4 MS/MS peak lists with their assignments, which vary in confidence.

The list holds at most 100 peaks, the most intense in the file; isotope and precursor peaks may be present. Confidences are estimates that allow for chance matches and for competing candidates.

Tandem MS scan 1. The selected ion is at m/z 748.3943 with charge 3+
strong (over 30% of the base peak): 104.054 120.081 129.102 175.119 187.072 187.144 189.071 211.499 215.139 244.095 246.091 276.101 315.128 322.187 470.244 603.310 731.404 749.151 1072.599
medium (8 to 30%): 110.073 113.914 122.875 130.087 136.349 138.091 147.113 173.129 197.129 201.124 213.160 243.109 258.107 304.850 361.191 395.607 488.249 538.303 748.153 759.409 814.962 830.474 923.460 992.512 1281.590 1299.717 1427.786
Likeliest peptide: not identified

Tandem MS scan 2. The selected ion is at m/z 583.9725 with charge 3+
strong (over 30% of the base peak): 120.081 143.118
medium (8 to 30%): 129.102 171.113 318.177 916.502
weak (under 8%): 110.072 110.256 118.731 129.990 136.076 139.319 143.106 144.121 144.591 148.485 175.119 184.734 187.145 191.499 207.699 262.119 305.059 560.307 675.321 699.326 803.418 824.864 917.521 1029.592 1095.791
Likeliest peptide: GISDFNSILKDIEE[Methyl]R
Assignment confidence: strong, 85%
Competing matches: GISDFNSILKDIE[Methyl]ER - very weak, 5%
The fragments leave the site open.
PTMs: methylation on E14
Intensity explained: 73%
Protein's organism: Bacillus subtilis
Assignments (top candidate):
- a2, 143.118
- imm. F, 120.081
- y2, 318.177
- y7, 916.502
- b2, 171.113
- FN internal, 262.119
- y6, 803.418
- y1, 175.119
- a2 M+1, 144.121
- y8, 1029.592
- y4, 560.307
- y5, 675.321

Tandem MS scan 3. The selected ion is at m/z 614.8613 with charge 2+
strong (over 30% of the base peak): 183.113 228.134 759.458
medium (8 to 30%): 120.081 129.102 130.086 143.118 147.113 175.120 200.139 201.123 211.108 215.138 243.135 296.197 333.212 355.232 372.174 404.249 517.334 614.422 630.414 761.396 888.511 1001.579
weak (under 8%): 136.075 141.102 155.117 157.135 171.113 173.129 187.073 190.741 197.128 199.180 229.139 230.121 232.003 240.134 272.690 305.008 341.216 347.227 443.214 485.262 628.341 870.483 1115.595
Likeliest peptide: LNIEEIIASVK
Assignment confidence: very strong, 99%
PTMs: none
Intensity explained: 64%
Protein's organism: Bacillus subtilis
Cleavage: one end was not made by the enzyme
Assignments:
- b2, 228.134
- y7, 759.458
- y8, 888.511
- a2, 200.139
- b2-NH3, 211.108
- y9, 1001.579
- y4, 404.249
- y1, 147.113
- IEE internal, 372.174
- y5, 517.334
- y1-H2O, 129.102
- y3, 333.212
- y6, 630.414
- IE-CO internal, 215.138
- IE internal, 243.135
- y1-NH3, 130.086
- y8-H2O, 870.483
- IEEI internal, 485.262
- b2 M+1, 229.139
- b3, 341.216

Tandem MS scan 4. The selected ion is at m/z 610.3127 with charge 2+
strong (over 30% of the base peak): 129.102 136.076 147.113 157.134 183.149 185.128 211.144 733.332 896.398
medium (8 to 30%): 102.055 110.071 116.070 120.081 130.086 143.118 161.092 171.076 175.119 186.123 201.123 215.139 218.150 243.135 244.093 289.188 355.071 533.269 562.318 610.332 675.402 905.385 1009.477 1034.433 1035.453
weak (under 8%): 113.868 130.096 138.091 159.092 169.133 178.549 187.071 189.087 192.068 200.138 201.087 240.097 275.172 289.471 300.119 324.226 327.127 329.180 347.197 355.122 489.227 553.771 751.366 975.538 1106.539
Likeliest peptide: LPLYGE[Methyl]DEAAK
Assignment confidence: very weak, 35%
Competing matches: LPLYGEDE[Methyl]AAK - very weak, 35%; LPLYGED[Methyl]EAAK - very weak, 20%
The fragments leave the site open.
Protein's organism: Bacillus subtilis
Assignments (top candidate):
- a2, 183.149
- y8, 896.398
- b2, 211.144
- y1-H2O, 129.102
- imm. Y, 136.076
- y1, 147.113
- y7, 733.332
- y1-NH3, 130.086
- y2, 218.150
- y9, 1009.477
- y2-NH3, 201.123
- imm. E, 102.055
- y3, 289.188
- GE[Methyl] internal, 201.087
- y10^2, 553.771
- b3, 324.226
- y2-H2O, 200.138
- y10, 1106.539

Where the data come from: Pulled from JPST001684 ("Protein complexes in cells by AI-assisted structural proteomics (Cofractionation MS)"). The biological source of the sample is Bacillus subtilis subsp. subtilis str. 168. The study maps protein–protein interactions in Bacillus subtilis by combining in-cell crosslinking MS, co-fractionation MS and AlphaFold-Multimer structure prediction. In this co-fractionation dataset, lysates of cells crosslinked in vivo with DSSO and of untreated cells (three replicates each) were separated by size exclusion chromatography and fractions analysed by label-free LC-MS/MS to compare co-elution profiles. Digestion: trypsin. The instrument used was Q Exactive.